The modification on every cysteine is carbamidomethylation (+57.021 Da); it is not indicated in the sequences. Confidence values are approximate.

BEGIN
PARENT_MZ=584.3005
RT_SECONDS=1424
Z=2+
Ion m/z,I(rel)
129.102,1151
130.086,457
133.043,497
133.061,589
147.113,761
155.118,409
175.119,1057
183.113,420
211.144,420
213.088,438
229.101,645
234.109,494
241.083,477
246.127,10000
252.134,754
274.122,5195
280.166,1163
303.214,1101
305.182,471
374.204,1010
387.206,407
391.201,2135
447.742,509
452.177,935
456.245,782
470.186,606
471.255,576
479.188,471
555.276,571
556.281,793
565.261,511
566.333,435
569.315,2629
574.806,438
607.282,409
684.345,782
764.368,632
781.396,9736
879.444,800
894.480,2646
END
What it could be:
1) CIIPN(deam)HEKR: 0.99
Mods: deamidation on N5
Molecular formula: C49H82N16O15S
Mass error: -0.2 ppm
Matched intensity: 72%
Backbone bonds with an ion: 6 of 8
Measured neutral mass: 1166.586 Da
Labelled peaks:
mz,ion
133.04,a1
175.12,y1
211.14,IP internal
213.09,PN(deam) internal
246.13,a2
274.12,b2
303.21,y2
387.21,b3
391.20,y6 2+
447.74,y7 2+
479.19,PN(deam)HE internal
569.32,y4
607.28,PN(deam)HEK internal
684.35,y5
764.37,y6-NH3
781.40,y6
894.48,y7

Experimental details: This one is from Homo sapiens. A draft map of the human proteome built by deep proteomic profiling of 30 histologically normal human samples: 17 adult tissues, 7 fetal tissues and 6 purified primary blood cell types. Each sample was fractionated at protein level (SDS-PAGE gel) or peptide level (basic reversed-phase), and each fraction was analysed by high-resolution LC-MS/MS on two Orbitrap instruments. Experimental condition: clinical group: histologically normal; time: adult; material: prostate; extract: SDS-PAGE gel protein fractionation; method: gel fractionation, LTQ Orbitrap Elite; fraction: 05. Proteins were subjected to digestion with trypsin. Fragmentation: HCD.